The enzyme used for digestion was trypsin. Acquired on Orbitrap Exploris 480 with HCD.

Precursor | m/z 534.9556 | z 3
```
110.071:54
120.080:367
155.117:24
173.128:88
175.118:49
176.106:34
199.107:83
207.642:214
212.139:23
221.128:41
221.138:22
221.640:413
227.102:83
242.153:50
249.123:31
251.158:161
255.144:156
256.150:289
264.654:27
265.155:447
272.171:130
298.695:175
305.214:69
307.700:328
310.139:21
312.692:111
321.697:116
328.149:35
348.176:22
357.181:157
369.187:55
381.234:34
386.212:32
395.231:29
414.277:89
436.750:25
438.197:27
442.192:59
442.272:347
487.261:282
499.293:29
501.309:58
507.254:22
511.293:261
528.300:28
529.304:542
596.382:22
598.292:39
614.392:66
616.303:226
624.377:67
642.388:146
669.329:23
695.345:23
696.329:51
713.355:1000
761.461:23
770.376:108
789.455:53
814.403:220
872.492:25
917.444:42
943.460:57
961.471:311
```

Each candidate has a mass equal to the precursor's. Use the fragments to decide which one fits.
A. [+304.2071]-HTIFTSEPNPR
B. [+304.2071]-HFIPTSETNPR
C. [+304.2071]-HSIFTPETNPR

(C)

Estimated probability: 0.99
Assignments: imm H (110.071), imm F (120.080), y_1 (175.118), int(TP) (199.107), int(FT-CO) (221.128), b_1++ (221.640), int(PE) (227.102), int(FT) (249.123), y_2-NH3 (255.144), b_2-H2O++ (256.150), b_2++ (265.155), y_2 (272.171), tag ion (305.214), int(TPE-H2O) (310.139), b_3-H2O++ (312.692), b_3++ (321.697), int(TPE) (328.149), y_6-H2O++ (348.176), y_6++ (357.181), y_3-NH3 (369.187), y_3 (386.212), b_4++ (395.231), a_1 (414.277), b_5-H2O++ (436.750), int(PETN) (442.192), b_1 (442.272), y_4 (487.261), a_2 (501.309), b_2-H2O (511.293), b_2 (529.304), y_5-H2O (598.292), a_3 (614.392), y_5 (616.303), b_3-H2O (624.377), b_3 (642.388), y_6-H2O (695.345), y_6-NH3 (696.329), y_6 (713.355), a_4 (761.461), b_4 (789.455), y_7 (814.403), b_5-H2O (872.492), y_8-H2O (943.460), y_8 (961.471)